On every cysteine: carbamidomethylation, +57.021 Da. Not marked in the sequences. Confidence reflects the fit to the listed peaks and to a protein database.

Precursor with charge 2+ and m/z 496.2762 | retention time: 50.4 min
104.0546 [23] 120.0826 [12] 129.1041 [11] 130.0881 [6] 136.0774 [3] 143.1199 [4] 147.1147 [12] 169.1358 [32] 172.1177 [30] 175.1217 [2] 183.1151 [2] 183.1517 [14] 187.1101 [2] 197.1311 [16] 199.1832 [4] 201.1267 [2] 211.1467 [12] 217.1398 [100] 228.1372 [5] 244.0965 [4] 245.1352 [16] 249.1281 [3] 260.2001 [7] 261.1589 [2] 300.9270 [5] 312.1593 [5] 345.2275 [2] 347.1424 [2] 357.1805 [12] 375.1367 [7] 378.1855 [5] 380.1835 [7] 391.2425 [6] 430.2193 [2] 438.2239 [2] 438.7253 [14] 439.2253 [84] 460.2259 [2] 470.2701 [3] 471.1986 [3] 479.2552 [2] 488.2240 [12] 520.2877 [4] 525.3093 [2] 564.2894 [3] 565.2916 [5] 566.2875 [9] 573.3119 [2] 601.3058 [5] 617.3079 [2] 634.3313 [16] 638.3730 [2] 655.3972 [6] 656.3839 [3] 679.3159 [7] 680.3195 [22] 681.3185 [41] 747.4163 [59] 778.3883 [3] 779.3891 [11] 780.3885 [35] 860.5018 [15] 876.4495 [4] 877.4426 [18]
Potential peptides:
1. MILNEMIK - 99%
Elemental formula: C43H78N10O12S2; Calculated mass: 990.5242 Da; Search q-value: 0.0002; Protein's organism: Carnobacterium maltaromaticum; Precursor neutral mass: 990.538 Da
Fragment matches:
104.0546 [23] [immonium M] 120.0826 [12] [none] 129.1041 [11] [y1-H2O] 130.0881 [6] [y1-NH3] 136.0774 [3] [none] 143.1199 [4] [none] 147.1147 [12] [y1] 169.1358 [32] [none] 172.1177 [30] [none] 175.1217 [2] [none] 183.1151 [2] [none] 183.1517 [14] [none] 187.1101 [2] [none] 197.1311 [16] [none] 199.1832 [4] [none] 201.1267 [2] [none] 211.1467 [12] [none] 217.1398 [100] [a2] 228.1372 [5] [none] 244.0965 [4] [none] 245.1352 [16] [b2] 249.1281 [3] [none] 260.2001 [7] [y2] 261.1589 [2] [none] 300.9270 [5] [none] 312.1593 [5] [none] 345.2275 [2] [none] 347.1424 [2] [none] 357.1805 [12] [internal LNE] 375.1367 [7] [internal NEM] 378.1855 [5] [none] 380.1835 [7] [none] 391.2425 [6] [y3] 430.2193 [2] [none] 438.2239 [2] [none] 438.7253 [14] [none] 439.2253 [84] [none] 460.2259 [2] [none] 470.2701 [3] [internal ILNE] 471.1986 [3] [none] 479.2552 [2] [none] 488.2240 [12] [internal LNEM] 520.2877 [4] [y4] 525.3093 [2] [none] 564.2894 [3] [none] 565.2916 [5] [none] 566.2875 [9] [none] 573.3119 [2] [a5] 601.3058 [5] [b5] 617.3079 [2] [y5-NH3] 634.3313 [16] [y5] 638.3730 [2] [none] 655.3972 [6] [none] 656.3839 [3] [none] 679.3159 [7] [none] 680.3195 [22] [none] 681.3185 [41] [none] 747.4163 [59] [y6] 778.3883 [3] [none] 779.3891 [11] [none] 780.3885 [35] [none] 860.5018 [15] [y7] 876.4495 [4] [none] 877.4426 [18] [none]

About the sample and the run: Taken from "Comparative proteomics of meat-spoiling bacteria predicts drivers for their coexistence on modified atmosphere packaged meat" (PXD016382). The sample: material: bacterial cells; medium: meat simulation medium; time: exponential growth phase. Proteins were digested with trypsin. The measurements used Q Exactive HF-X as the mass spectrometer and HCD for fragmentation.